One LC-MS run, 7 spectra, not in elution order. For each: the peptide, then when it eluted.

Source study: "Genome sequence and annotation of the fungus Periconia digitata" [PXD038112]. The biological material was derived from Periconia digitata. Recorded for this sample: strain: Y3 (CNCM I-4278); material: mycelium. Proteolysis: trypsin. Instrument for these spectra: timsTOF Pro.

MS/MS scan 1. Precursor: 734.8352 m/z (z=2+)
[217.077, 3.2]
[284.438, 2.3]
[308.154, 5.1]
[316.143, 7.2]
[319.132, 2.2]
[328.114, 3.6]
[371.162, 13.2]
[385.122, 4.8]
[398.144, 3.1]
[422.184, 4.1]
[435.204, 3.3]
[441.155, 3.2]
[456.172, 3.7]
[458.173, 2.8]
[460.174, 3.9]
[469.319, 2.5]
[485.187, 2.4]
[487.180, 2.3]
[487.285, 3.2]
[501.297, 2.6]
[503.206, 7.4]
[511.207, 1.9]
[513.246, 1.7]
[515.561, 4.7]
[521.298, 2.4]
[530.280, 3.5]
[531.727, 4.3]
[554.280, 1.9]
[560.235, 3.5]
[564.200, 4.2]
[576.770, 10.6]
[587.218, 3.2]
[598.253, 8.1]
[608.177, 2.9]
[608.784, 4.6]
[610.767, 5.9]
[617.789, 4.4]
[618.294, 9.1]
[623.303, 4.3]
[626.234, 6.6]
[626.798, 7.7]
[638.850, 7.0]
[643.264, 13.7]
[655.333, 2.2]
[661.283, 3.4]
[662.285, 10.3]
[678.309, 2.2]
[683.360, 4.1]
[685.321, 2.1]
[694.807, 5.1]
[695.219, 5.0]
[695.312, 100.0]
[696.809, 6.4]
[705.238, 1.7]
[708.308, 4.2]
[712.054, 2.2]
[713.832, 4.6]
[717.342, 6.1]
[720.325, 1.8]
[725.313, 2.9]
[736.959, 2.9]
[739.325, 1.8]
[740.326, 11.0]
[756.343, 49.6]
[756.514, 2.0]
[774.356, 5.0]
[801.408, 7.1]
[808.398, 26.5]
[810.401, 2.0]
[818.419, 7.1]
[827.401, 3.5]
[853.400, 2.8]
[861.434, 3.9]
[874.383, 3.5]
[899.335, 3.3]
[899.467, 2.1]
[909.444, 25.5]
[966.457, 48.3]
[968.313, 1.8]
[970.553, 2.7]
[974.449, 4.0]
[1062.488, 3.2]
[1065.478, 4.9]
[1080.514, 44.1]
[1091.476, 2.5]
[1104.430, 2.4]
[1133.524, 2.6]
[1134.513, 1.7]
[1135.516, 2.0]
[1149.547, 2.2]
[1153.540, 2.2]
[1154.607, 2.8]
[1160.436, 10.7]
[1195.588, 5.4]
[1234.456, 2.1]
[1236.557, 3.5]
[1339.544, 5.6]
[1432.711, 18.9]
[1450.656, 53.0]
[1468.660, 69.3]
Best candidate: DTTANGTLPYEMR
Posterior probability: 0.99
Fragment annotation:
b2	217.077
y3	435.204
b5	503.206
b6	560.235
y4	598.253
y11-H2O(2+)	617.789
y11-NH3(2+)	618.294
y11(2+)	626.798
b7-H2O	643.264
b7	661.283
y5	695.312
b8-H2O	756.343
b8	774.356
y6	808.398
b9-H2O	853.400
y7	909.444
y8	966.457
y9-H2O	1062.488
y9	1080.514
y10-H2O	1133.524
y10-NH3	1134.513
y10-NH3 iso1	1135.516
prec	1468.660
RT: 25.0 min

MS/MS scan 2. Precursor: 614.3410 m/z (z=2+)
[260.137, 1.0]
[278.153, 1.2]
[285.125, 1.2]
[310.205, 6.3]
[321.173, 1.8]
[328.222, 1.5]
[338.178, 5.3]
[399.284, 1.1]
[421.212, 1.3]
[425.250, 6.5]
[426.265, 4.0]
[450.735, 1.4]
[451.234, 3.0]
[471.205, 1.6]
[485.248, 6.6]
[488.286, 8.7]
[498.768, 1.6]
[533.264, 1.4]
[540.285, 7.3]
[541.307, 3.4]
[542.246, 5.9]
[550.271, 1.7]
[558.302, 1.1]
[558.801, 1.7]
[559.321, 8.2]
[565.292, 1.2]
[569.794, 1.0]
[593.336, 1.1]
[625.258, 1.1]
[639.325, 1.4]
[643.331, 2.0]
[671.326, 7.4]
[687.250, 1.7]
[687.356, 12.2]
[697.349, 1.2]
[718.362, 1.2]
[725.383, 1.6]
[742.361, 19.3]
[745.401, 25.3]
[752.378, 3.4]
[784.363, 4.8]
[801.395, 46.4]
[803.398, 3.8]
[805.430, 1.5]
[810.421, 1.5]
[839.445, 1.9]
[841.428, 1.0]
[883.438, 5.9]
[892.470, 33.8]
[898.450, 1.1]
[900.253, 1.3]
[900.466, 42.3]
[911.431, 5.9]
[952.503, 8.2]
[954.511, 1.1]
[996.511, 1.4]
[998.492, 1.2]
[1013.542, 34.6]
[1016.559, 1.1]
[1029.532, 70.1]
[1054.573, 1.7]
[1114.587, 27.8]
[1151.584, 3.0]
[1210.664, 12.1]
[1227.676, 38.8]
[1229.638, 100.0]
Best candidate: ITIVNFDLHR
Posterior probability: 0.99
Fragment annotation:
b3-H2O	310.205
b3	328.222
y7(2+)	450.735
y8-NH3(2+)	498.768
y4	540.285
y5	687.356
y6-NH3	784.363
y6	801.395
y7-NH3	883.438
y7	900.466
y8-NH3	996.511
y8	1013.542
y9	1114.587
prec	1227.676
RT: 29.1 min

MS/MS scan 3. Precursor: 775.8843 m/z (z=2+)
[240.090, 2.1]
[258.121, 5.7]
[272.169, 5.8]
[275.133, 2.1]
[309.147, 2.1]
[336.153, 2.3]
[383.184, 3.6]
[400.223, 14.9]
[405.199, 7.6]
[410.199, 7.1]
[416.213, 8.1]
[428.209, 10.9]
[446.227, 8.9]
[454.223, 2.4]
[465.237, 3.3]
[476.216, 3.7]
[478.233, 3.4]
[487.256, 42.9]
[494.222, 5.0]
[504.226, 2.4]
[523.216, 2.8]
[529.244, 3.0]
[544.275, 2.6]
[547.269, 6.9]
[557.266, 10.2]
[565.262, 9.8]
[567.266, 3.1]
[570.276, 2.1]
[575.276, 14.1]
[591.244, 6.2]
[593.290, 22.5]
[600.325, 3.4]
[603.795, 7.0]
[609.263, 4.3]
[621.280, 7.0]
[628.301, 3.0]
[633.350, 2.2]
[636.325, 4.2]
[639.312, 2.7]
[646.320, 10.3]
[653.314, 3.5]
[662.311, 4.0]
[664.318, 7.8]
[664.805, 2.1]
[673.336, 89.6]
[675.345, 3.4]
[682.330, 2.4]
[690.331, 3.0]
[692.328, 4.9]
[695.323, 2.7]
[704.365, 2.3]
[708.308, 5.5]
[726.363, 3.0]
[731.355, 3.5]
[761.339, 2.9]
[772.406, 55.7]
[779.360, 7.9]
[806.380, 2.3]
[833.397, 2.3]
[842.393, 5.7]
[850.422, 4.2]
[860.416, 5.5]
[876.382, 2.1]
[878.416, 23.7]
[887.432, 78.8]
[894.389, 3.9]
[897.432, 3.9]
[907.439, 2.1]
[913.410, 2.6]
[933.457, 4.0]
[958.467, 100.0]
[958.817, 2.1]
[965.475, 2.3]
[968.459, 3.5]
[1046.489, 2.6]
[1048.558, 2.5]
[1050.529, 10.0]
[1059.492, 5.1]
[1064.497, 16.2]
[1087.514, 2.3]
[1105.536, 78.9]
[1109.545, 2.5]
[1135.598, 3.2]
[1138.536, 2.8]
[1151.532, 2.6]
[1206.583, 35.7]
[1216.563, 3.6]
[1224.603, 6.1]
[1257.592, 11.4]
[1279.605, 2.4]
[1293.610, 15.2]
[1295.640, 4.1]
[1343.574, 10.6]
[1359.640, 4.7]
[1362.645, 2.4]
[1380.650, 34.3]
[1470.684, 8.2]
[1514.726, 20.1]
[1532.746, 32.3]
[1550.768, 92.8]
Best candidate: AVSSTFADVWSQPR
Posterior probability: 0.99
Fragment annotation:
y2	272.169
internal-STF	336.153
y3	400.223
b5-H2O	428.209
b5	446.227
y4	487.256
y9-H2O(2+)	544.275
b6-H2O	575.276
b6	593.290
y10(2+)	603.795
b7-H2O	646.320
b7	664.318
y5	673.336
y13-H2O(2+)	731.355
b8-H2O	761.339
y6	772.406
b8	779.360
a9	850.422
b9-H2O	860.416
b9	878.416
y7	887.432
y8	958.467
b10-H2O	1046.489
b10	1064.497
y9-H2O	1087.514
y9	1105.536
b11	1151.532
y10	1206.583
b12	1279.605
y11	1293.610
y12-H2O	1362.645
y12	1380.650
RT: 30.5 min

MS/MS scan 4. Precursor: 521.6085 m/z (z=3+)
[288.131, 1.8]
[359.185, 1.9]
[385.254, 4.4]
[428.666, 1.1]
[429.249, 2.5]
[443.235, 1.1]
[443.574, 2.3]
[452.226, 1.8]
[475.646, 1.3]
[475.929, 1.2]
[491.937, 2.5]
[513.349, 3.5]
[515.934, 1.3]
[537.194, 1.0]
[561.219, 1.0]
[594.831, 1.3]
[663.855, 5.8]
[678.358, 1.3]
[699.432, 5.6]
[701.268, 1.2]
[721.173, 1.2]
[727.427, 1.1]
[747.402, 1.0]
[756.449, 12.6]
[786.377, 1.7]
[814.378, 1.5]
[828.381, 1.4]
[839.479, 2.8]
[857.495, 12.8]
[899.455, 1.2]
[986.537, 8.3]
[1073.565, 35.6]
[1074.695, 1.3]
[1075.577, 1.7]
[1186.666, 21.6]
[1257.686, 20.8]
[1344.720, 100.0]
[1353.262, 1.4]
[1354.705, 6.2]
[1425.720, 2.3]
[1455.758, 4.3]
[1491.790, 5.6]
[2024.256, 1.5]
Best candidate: AFSALSETGWKPLR
Posterior probability: 0.99
Fragment annotation:
b3-H2O	288.131
y3	385.254
y7(2+)	429.249
y4	513.349
prec-NH3(3+)	515.934
y12-H2O(2+)	663.855
y5	699.432
y6	756.449
y7-H2O	839.479
y7	857.495
y8	986.537
y9	1073.565
y11	1257.686
y12	1344.720
y13	1491.790
RT: 28.6 min

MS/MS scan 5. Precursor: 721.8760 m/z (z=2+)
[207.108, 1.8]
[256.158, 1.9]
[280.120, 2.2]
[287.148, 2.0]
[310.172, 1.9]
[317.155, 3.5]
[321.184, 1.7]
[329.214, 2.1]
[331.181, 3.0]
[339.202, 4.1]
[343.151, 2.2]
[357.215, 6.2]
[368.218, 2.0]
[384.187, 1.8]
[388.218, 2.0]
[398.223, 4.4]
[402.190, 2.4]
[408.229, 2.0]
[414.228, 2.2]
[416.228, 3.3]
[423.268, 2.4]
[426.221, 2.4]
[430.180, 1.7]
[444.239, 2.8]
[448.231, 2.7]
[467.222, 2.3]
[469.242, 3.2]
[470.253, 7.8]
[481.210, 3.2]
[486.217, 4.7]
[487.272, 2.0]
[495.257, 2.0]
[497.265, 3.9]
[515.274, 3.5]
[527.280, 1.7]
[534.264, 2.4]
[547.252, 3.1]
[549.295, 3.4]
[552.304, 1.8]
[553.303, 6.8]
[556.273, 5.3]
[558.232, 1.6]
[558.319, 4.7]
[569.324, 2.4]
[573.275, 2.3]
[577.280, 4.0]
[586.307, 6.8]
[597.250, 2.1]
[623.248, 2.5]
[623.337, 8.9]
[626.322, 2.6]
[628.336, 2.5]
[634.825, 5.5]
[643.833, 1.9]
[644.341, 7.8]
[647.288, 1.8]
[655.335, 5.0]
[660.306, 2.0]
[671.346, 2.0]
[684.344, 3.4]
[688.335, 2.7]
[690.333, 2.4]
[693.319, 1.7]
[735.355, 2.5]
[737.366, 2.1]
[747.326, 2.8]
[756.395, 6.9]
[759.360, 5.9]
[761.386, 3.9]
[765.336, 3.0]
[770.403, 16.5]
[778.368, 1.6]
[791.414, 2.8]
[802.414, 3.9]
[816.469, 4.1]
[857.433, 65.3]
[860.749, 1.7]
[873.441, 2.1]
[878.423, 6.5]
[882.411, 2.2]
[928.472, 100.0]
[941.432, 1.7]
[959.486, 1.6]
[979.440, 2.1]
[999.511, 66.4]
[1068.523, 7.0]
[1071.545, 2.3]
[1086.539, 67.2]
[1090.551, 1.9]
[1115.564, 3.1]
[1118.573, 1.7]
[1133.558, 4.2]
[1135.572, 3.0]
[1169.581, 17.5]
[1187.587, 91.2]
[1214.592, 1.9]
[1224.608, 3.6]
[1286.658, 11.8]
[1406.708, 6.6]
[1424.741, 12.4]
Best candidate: GVVTSAASFAELYK
Posterior probability: 0.99
Fragment annotation:
y2	310.172
a4	329.214
b4-H2O	339.202
b4	357.215
b5	444.239
b6-H2O	497.265
b6	515.274
y4	552.304
a7	558.319
b7	586.307
y5	623.337
y12-H2O(2+)	634.825
y12(2+)	643.833
b8-H2O	655.335
y6	770.403
b9-H2O	802.414
y7	857.433
b10-H2O	873.441
y8	928.472
y9	999.511
y10-H2O	1068.523
y10	1086.539
b12-H2O	1115.564
b12	1133.558
y11-H2O	1169.581
y11	1187.587
y12	1286.658
RT: 31.8 min

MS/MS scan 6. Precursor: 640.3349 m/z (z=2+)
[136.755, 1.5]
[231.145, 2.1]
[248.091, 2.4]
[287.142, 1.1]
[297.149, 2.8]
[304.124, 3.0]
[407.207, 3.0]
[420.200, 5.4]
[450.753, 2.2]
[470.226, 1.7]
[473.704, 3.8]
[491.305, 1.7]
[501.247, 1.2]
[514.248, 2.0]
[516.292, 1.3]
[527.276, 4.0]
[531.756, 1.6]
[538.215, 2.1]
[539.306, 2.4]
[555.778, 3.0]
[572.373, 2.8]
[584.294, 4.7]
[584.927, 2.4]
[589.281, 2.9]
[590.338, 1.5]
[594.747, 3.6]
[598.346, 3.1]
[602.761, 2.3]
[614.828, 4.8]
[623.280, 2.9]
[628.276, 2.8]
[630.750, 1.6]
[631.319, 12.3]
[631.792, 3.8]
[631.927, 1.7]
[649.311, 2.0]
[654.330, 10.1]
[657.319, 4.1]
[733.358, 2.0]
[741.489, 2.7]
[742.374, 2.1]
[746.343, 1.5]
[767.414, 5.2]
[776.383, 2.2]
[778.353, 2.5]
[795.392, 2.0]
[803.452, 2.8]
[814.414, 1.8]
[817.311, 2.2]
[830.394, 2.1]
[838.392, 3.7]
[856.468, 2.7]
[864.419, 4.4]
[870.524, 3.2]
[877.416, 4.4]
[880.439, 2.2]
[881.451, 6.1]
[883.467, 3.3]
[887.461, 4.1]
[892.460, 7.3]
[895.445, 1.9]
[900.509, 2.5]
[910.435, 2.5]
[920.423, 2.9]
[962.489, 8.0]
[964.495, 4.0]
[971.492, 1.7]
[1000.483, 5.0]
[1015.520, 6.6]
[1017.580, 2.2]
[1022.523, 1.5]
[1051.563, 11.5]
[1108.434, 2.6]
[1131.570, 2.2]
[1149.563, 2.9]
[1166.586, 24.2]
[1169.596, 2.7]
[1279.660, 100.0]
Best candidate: IDGLNIDHLNR
Posterior probability: 0.99
Fragment annotation:
y4	539.306
y5	654.330
y6	767.414
y7	881.451
y9	1051.563
y10-NH3	1149.563
y10	1166.586
RT: 23.2 min

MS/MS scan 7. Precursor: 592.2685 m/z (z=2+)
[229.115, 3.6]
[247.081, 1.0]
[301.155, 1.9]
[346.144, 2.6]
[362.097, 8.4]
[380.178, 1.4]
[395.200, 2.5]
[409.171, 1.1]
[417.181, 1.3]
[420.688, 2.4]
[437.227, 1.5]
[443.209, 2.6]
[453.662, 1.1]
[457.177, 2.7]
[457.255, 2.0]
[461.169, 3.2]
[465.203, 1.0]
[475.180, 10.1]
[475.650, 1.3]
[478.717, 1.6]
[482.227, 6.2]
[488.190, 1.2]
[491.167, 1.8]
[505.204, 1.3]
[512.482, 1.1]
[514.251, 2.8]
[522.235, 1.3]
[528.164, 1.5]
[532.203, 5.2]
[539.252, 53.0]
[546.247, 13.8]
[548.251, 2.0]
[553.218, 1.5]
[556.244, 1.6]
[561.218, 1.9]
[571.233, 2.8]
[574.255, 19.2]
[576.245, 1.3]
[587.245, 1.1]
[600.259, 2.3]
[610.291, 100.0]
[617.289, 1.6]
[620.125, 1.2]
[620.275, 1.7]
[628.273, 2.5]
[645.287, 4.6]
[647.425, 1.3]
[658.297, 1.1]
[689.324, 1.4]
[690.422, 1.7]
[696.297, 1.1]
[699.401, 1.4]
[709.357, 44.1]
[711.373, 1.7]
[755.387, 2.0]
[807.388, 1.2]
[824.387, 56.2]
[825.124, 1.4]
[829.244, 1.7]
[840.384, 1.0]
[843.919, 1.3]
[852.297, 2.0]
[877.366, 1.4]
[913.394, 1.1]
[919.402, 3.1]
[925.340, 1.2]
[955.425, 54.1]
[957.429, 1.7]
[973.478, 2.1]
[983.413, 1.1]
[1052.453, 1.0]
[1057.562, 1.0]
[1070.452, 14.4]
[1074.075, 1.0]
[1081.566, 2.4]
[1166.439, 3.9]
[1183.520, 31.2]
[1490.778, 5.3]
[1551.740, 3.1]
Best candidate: LDMDVAGSYGR
Posterior probability: 0.99
Fragment annotation:
b2	229.115
internal-DMD	362.097
y3	395.200
b4-H2O	457.177
internal-DMDV	461.169
y4-NH3	465.203
b4	475.180
y4	482.227
y5-NH3	522.235
y5	539.252
b5-H2O	556.244
b5	574.255
y6	610.291
a6	617.289
b6	645.287
y7	709.357
y8	824.387
y9	955.425
y10-H2O	1052.453
y10	1070.452
RT: 23.8 min